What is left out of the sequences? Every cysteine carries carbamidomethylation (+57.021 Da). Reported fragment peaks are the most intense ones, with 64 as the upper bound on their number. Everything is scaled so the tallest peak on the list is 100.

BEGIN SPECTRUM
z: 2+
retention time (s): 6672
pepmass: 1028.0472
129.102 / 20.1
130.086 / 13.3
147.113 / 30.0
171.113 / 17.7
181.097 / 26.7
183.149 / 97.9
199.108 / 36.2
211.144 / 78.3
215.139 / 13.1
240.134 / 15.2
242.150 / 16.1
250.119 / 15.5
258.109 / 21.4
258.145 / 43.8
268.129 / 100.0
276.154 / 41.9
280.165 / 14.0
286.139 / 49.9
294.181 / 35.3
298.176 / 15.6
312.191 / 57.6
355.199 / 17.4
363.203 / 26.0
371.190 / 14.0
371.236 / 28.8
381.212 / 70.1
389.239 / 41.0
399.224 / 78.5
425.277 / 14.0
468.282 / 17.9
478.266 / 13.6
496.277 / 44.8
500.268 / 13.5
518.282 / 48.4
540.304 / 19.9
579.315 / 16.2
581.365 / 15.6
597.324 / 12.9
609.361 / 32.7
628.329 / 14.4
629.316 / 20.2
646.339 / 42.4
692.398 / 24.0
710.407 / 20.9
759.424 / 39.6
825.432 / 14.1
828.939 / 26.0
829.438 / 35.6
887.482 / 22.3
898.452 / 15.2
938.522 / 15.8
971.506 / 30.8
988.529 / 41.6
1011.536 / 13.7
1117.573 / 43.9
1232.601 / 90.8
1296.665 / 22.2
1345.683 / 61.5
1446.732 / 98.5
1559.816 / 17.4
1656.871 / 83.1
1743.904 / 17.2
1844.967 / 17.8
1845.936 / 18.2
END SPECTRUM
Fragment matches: 129.102 [y1-H2O], 130.086 [y1-NH3], 147.113 [y1], 171.113 [int. PT-CO], 181.097 [int. PT-H2O], 183.149 [a2], 199.108 [int. PT], 211.144 [b2], 215.139 [int. IT], 242.150 [int. QL], 258.109 [int. QE], 258.145 [y2-H2O], 268.129 [int. PTS-H2O], 276.154 [y2], 280.165 [int. SPI-H2O], 286.139 [int. PTS], 294.181 [b3-H2O], 298.176 [int. SPI], 312.191 [b3], 371.190 [int. LQE], 381.212 [b4-H2O], 389.239 [y3], 399.224 [b4], 425.277 [int. PITL], 468.282 [a5], 478.266 [b5-H2O], 496.277 [b5], 500.268 [y4-H2O], 518.282 [y4], 540.304 [int. PITLD], 581.365 [a6], 597.324 [int. PTSPIT], 609.361 [b6], 628.329 [y5-H2O], 629.316 [y5-NH3], 646.339 [y5], 692.398 [b7-H2O], 710.407 [b7], 759.424 [y6], 828.939 [y14++], 829.438 [y14++ M+1], 887.482 [y7], 938.522 [b9], 971.506 [y17++], 988.529 [y8], 1117.573 [y9], 1232.601 [y10], 1296.665 [b12], 1345.683 [y11], 1446.732 [y12], 1559.816 [y13], 1656.871 [y14], 1743.904 [y15]
Ranked matches:
1) IPTSPITLDETQLQEIEK: secure, 99%
PTMs: none | Chemical formula: C90H151N21O33 | Monoisotopic mass: 2054.0783 Da | Precursor error: +0.7 ppm | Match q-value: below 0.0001 | Source protein: Probable transcriptional regulatory protein HCBAA847_1259 (yebC, A0AAI8MJ72) | Position in protein: 204-221 | Organism: Helicobacter cinaedi | Measured neutral mass: 2054.080 Da

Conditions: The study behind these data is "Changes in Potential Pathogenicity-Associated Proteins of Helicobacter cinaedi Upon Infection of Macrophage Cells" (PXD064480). This one is from Helicobacter cinaedi CCUG 18818 = ATCC BAA-847. The protease used was trypsin. What were the spectra measured on? Q Exactive HF.